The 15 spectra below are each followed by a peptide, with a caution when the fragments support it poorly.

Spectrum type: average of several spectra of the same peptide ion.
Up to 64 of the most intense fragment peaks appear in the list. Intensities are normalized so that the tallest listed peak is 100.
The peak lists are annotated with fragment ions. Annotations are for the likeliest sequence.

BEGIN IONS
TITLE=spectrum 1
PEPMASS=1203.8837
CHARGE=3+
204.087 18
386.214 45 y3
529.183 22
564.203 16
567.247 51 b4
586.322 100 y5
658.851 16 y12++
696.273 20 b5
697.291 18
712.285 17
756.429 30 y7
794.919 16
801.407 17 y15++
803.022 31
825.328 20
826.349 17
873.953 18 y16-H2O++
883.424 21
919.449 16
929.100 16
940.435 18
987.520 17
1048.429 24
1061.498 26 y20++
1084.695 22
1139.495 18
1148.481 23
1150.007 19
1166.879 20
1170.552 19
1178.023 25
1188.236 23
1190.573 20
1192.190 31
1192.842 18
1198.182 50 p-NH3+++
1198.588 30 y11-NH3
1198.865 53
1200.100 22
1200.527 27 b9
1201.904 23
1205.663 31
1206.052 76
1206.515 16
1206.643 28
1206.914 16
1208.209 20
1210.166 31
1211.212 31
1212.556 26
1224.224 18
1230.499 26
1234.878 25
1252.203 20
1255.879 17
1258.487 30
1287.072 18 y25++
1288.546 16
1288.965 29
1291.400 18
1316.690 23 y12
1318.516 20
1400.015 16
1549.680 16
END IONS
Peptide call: QQYFEQNVYSGGSNEGGYN[Deamidated]GLTTQTEGLSLNPR
Confidence: 70%
Next best: QQYFEQNVYSGGSN[Deamidated]EGGYNGLTTQTEGLSLNPR 10%

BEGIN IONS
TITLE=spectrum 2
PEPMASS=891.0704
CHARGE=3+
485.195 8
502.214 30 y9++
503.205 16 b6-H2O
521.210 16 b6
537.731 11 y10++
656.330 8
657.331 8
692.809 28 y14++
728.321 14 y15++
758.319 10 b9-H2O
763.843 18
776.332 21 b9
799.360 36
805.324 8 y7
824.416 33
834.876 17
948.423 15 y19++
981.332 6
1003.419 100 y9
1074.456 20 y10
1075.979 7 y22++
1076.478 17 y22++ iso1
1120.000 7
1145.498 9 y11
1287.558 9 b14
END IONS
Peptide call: SSSTASPSAPVEDAPAAAAPTGDAEEER
Confidence: 90%

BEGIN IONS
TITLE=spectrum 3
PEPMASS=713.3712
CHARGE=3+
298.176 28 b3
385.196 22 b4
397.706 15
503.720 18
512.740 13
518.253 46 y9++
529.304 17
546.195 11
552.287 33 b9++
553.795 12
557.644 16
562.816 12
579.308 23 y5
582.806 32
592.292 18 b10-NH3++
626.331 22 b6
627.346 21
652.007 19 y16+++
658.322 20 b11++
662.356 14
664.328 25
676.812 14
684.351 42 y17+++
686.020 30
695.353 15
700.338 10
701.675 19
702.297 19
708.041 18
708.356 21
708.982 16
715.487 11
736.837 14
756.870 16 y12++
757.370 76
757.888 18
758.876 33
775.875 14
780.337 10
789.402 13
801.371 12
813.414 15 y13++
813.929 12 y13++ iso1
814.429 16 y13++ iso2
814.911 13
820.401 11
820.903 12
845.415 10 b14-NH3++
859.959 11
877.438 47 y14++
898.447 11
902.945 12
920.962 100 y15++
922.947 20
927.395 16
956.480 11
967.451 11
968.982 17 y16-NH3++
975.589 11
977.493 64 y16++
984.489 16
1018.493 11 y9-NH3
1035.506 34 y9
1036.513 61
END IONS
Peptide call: SPLSQLWYKPDMLFSTPK
Confidence: 90%

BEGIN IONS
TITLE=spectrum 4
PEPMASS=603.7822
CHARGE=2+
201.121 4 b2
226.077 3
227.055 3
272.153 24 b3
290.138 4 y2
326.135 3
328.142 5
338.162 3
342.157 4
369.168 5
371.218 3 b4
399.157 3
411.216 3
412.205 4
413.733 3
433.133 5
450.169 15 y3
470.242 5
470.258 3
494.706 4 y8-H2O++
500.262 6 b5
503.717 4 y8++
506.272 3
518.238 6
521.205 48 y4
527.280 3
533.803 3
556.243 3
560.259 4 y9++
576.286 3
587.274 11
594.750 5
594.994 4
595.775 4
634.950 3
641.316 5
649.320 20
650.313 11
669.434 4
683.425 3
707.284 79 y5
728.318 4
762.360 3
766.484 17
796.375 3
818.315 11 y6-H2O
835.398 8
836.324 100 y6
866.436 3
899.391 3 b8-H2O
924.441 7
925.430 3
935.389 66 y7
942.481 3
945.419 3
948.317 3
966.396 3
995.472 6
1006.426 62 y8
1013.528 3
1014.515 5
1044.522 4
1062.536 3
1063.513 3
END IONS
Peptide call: SLAVEWAC[Carbamidomethyl]DR
Confidence: 99%

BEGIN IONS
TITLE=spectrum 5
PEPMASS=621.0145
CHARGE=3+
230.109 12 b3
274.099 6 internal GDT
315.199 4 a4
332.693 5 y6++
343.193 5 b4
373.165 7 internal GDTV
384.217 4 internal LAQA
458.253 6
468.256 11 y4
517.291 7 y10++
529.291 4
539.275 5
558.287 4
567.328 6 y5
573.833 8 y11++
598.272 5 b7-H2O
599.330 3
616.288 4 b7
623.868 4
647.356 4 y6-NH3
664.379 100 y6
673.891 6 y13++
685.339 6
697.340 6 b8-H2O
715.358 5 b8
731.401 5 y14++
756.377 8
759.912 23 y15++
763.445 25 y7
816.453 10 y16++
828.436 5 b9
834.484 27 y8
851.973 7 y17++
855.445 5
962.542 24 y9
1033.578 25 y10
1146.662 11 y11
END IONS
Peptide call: SAALGDTVLAQAVPVHVGR
Confidence: 99%

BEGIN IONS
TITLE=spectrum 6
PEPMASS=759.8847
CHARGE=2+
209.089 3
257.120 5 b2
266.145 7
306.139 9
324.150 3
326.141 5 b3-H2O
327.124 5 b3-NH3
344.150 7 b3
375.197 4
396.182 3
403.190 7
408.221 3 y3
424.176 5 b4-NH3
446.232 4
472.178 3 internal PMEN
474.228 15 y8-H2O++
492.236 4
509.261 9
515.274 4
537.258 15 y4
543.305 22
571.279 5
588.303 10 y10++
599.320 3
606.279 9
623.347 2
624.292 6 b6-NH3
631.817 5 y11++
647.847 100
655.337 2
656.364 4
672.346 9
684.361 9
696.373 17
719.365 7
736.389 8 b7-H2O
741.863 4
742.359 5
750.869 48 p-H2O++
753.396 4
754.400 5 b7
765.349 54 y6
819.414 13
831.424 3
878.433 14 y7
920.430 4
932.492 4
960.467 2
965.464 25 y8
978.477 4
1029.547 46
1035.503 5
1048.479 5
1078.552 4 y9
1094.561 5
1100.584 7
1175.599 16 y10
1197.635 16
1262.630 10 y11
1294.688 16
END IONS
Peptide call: QQSPISLPMENFK
Confidence: 99%

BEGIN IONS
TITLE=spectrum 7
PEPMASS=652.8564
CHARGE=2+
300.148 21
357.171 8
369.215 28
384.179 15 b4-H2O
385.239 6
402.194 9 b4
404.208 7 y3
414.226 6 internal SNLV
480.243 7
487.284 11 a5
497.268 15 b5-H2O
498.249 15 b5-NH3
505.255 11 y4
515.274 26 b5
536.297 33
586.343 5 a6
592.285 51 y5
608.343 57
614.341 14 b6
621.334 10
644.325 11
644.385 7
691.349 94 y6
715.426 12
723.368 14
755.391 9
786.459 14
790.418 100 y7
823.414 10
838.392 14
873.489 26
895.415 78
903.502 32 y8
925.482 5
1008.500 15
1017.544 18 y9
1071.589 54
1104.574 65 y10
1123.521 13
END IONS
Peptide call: SISNLVVSTEQK
Confidence: 99%

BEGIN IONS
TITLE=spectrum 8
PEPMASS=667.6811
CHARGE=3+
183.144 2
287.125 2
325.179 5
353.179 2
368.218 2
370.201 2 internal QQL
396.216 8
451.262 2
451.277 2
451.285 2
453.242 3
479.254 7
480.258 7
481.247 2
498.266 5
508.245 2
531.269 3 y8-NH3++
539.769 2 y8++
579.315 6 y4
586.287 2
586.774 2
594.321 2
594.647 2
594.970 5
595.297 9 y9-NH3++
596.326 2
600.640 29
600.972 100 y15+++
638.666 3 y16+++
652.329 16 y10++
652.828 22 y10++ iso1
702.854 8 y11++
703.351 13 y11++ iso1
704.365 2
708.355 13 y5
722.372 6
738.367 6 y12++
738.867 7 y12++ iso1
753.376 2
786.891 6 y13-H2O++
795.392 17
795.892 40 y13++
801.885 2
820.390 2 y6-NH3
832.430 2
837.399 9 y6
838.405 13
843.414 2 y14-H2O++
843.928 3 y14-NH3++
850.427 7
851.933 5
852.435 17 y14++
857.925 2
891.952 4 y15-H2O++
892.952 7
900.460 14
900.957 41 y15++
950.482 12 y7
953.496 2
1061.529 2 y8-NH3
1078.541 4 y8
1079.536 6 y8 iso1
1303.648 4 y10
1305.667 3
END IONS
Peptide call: SLPLN[Deamidated]ATPQQLEEEFKR
Confidence: 95%

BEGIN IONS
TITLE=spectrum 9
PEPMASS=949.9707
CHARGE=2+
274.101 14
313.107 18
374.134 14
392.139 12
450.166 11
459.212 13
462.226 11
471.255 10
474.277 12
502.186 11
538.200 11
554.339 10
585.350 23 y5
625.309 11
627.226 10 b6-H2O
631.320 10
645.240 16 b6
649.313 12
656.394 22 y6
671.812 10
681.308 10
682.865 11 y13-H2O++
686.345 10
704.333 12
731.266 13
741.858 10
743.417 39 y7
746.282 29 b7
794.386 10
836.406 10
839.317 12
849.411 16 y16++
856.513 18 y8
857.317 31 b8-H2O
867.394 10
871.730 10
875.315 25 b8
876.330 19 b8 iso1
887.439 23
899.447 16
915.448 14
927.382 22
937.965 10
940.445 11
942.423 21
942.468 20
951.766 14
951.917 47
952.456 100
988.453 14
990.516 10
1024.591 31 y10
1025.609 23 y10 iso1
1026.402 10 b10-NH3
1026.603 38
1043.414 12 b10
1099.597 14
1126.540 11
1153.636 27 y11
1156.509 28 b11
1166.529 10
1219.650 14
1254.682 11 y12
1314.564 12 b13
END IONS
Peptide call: SNAEDQTEPAISAPDLIK
Confidence: 90%

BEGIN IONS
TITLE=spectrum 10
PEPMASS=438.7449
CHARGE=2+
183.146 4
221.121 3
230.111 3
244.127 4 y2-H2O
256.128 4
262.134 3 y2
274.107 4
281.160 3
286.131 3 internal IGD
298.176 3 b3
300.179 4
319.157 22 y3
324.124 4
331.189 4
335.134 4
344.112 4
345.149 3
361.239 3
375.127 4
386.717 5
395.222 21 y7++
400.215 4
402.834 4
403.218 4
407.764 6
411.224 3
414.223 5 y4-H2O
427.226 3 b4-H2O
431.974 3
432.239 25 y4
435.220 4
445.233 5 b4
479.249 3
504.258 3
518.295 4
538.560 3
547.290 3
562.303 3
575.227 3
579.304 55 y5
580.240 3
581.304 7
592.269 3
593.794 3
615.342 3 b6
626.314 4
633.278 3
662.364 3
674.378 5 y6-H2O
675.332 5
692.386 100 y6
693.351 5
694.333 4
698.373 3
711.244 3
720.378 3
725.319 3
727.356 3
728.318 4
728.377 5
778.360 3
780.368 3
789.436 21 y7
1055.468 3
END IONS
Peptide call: SPLFIGDK
Confidence: 99%

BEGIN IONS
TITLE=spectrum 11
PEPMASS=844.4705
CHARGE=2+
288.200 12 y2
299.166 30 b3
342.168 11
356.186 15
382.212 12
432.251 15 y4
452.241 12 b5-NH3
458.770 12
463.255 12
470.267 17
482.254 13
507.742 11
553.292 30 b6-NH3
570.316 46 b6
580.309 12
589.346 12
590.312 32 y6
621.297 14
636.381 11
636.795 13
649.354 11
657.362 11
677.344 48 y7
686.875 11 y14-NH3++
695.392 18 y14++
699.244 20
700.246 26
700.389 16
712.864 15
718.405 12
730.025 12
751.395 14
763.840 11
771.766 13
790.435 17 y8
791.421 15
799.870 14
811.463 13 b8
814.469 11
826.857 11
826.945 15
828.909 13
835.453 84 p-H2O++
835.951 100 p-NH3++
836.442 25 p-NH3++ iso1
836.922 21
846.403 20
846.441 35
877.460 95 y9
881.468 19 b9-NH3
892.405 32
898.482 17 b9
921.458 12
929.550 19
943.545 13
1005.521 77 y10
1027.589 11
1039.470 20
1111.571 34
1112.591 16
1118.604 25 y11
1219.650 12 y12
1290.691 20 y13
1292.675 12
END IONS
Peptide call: QGLVATLQSLSGTGSLR
Confidence: 99%

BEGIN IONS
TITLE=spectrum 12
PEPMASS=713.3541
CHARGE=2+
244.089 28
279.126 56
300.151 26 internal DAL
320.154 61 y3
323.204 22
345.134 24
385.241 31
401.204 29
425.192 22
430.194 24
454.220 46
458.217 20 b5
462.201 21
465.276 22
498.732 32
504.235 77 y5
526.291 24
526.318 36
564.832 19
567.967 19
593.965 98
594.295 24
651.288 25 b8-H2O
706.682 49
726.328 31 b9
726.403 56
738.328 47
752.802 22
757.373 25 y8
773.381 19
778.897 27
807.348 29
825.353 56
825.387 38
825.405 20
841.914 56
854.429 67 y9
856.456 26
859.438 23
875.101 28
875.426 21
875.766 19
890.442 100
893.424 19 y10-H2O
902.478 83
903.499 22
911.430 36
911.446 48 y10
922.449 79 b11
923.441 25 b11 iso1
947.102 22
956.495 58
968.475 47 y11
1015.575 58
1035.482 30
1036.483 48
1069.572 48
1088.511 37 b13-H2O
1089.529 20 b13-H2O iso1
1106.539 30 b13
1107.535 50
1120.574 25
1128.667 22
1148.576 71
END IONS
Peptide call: SDALAGGPGPVPSPFG
Confidence: 90%

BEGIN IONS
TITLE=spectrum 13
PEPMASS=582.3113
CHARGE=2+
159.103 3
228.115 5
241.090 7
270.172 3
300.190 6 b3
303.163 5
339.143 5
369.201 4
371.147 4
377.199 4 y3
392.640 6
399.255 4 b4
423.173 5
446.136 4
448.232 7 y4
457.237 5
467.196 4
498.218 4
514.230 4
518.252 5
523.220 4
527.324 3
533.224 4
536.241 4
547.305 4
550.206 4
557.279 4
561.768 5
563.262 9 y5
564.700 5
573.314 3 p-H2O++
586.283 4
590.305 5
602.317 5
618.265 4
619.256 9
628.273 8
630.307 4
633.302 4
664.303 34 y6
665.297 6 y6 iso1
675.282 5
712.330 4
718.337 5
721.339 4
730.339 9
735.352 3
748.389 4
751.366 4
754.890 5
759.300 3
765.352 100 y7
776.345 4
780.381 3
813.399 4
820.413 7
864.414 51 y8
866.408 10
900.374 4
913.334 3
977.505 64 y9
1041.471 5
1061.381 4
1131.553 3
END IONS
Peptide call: SVIVTTDAETK
Confidence: 99%

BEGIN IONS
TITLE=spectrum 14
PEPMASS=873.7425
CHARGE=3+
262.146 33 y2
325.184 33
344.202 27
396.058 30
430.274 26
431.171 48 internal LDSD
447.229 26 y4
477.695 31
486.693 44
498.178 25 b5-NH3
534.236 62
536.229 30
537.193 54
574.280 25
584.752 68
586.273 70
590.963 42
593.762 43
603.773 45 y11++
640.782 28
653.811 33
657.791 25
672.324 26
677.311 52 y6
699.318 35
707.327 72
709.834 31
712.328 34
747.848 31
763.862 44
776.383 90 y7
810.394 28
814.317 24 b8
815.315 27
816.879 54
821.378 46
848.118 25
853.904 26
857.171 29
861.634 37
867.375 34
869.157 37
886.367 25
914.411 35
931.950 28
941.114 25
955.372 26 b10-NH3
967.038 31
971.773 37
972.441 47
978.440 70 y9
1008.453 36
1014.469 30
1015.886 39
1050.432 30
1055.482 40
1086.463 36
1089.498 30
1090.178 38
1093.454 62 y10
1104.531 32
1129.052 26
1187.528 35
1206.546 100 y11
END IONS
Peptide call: QPSDSGNQASITQVLDSDVTEANSR
Confidence: 90%

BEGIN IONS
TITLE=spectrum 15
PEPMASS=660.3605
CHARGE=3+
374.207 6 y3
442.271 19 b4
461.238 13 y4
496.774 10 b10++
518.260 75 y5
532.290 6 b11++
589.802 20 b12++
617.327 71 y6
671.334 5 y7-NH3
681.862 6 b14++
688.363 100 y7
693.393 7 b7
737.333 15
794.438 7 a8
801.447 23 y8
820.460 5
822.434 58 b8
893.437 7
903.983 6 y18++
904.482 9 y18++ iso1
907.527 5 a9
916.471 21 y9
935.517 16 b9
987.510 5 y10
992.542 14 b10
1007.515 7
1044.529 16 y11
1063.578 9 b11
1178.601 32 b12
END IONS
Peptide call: TALRPPGEIGADIAVGSAQR
Confidence: 99%

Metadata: organism=Zea mays. Fragmentation | CID.